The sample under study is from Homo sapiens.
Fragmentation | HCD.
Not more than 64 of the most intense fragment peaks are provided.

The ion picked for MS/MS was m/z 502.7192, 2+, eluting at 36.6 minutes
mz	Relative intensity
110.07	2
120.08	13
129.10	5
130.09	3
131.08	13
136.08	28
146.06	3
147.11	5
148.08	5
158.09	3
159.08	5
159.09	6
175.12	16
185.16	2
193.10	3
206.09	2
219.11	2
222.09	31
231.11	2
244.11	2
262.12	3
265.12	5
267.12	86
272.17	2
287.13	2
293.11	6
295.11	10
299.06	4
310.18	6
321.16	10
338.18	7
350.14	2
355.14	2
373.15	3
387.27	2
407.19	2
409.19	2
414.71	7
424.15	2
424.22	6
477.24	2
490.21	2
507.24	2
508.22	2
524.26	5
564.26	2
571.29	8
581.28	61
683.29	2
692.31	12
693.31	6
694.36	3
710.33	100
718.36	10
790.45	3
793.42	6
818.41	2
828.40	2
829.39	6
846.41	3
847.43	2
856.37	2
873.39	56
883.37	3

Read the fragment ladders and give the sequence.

Precursor m/z 502.7192 at 2+ works out to 1003.424 Da neutral mass.

y ladder from the C-terminus, baseline water + proton = 19.018:
y1 175.12: +156.10 = R
y2 338.18: +163.06 = Y
y3 524.26: +186.08 = W
y4 581.28: +57.02 = G
y5 710.33: +129.05 = E
y6 873.39: +163.06 = Y
Beyond the last y ion, up to the whole peptide (MH+): 131.04 = M

b series, reading in from the N-terminus, initial value a proton (1.007):
b2 295.11: +294.10 = tentatively F + M(+15.99), or M + Y, order unknown
b3 424.15: +129.04 = E

Sequence matched: MYEGWYR (theoretical mass 1003.422 Da).

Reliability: 0.99
Marked peaks: imm Y (136.08) | y1-NH3 (158.09) | imm W (159.09) | y1 (175.12) | int. GW (244.11) | int. YE-CO (265.12) | a2 (267.12) | int. YE (293.11) | b2 (295.11) | y2-NH3 (321.16) | y2 (338.18) | int. YEG (350.14) | int. EGW-H2O (355.14) | int. EGW (373.15) | b3 (424.15) | y3-NH3 (507.24) | y3 (524.26) | y4-NH3 (564.26) | y4 (581.28) | y5-H2O (692.31) | y5 (710.33) | y6 (873.39)